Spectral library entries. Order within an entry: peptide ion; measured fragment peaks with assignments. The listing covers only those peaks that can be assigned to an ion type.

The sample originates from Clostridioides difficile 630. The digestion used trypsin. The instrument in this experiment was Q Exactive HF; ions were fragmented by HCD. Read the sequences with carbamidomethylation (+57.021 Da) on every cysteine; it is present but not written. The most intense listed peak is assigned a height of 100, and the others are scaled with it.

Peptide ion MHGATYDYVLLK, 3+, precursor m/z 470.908
110.072 7 immonium H
129.103 16 y1-H2O
130.086 12 y1-NH3
136.076 100 immonium Y
147.113 21 y1
185.165 4 int. VL-CO
195.088 3 int. HG
199.181 5 int. LL-CO
213.160 7 int. VL
227.176 3 int. LL
235.145 8 int. YV-CO
241.110 2 a2
242.186 5 y2-H2O
251.103 11 int. YD-CO
260.197 17 y2
263.139 8 int. YV
269.106 22 b2
279.098 13 int. YD
326.128 11 b3
369.170 3 a4
373.280 19 y3
376.223 8 int. YVL
378.165 12 int. DYV
397.166 11 b4
480.202 14 b5-H2O
491.251 4 int. DYVL
498.213 14 b5
633.284 2 a6
635.415 13 y5
643.266 3 b6-H2O
661.282 4 b6
750.439 11 y6
758.292 1 b7-H2O
776.303 10 b7
939.367 4 b8
Reliability: 99%

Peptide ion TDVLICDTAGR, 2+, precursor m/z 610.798
129.066 6 int. AG
175.119 8 y1
185.165 12 int. VL-CO
189.087 15 a2
199.181 9 int. LI-CO
213.159 10 int. VL
215.103 3 int. DV
217.082 61 b2
227.176 5 int. LI
232.141 5 y2
288.156 7 a3
298.139 5 b3-H2O
303.178 3 y3
316.151 71 b3
328.187 5 int. DVL
377.115 5 int. CDT
401.237 7 a4
404.226 31 y4
411.224 3 b4-H2O
429.232 15 b4
519.251 19 y5
661.273 2 y6-H2O
662.262 6 y6-NH3
679.283 100 y6
792.368 98 y7
905.452 66 y8
1004.524 15 y9
Reliability: 99%